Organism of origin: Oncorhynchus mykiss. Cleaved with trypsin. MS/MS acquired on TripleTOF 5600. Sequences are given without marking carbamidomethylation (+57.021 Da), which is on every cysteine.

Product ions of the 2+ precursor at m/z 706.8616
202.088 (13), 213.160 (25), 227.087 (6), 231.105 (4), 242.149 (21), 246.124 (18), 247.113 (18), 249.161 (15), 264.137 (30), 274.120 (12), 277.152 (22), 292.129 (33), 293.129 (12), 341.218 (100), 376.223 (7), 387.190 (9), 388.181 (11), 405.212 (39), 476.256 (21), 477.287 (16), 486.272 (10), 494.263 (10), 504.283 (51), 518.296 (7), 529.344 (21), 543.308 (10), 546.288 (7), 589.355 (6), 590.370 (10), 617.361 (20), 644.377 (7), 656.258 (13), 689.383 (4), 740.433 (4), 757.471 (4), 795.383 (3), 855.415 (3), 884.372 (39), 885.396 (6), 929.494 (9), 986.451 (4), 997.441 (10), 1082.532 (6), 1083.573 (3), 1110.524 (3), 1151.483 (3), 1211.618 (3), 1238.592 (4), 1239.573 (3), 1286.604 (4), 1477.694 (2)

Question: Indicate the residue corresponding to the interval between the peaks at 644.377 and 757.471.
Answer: The gap comes to 113.094. The residue that fits is leucine or isoleucine (L/I), residue mass 113.084.

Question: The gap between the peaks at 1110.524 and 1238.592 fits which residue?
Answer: The gap comes to 128.068. The residue that fits is glutamine (Q), residue mass 128.059.

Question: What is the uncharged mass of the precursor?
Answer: 1411.709 Da, which is the difference m/z − 1.00728 multiplied by 2.

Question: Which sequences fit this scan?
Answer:
1. (pyro)-QTDRGDIDILQR: very high

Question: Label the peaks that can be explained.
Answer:
y4 529.344
y9²⁺ 543.308
y5 644.377
b6 656.258
y6-NH3 740.433
y6 757.471
b8 884.372
y8 929.494
b9 997.441
b10 1110.524
b11 1238.592

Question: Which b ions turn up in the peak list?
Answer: b6, b8, b9, b10 and b11.

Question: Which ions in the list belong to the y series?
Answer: y4, y5, y6, y8 and y9.